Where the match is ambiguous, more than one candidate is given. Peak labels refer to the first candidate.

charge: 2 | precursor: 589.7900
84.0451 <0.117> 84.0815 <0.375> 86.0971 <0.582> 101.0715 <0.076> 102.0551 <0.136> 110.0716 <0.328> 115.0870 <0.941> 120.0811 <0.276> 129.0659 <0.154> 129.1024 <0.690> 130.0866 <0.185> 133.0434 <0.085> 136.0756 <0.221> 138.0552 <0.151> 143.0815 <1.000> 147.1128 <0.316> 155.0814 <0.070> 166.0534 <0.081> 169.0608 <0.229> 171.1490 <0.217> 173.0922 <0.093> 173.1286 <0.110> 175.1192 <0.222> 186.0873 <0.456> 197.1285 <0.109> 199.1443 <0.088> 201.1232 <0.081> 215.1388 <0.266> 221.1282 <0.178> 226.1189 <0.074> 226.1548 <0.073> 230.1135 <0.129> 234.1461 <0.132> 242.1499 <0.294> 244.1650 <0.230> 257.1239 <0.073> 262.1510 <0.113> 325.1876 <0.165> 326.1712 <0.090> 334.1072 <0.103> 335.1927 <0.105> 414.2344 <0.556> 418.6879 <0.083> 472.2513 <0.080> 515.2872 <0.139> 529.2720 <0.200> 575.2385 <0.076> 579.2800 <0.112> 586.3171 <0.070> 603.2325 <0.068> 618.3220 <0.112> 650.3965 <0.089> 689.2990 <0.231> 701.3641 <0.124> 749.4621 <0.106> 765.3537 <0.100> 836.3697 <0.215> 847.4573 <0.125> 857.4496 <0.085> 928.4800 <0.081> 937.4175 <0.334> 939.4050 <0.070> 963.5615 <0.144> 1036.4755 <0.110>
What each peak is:
84.0815 → imm K-NH3
110.0716 → imm H
115.0870 → a1
120.0811 → imm F
129.1024 → y1-H2O
130.0866 → y1-NH3
133.0434 → imm C(cam)
143.0815 → b1
147.1128 → y1
234.1461 → y2
242.1499 → b2
325.1876 → b3-H2O
335.1927 → y3
418.6879 → y7++
472.2513 → y4
529.2720 → y5
689.2990 → y6
836.3697 → y7
937.4175 → y8
Proposed sequence: (carb)-VVTFC(cam)GHTSK
Posterior probability: 90%
Mods: carbamylation on the N-terminus and carbamidomethylation on C5; Chemical formula: C50H79N15O16S; Monoisotopic mass: 1177.5550 Da; Precursor error: +8.9 ppm; Explained intensity: 47%; Bonds covered: 9 of 9; Protein's organism: Homo sapiens

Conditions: Species of origin: Homo sapiens. The sample: material: lung tissue; clinical group: lung squamous cell carcinoma tumor; method: label-free LC-MS/MS, Q Exactive, basic reversed-phase fractionation; fraction: bRPLC fraction 03. For digestion, trypsin was used. The fragments were produced by HCD.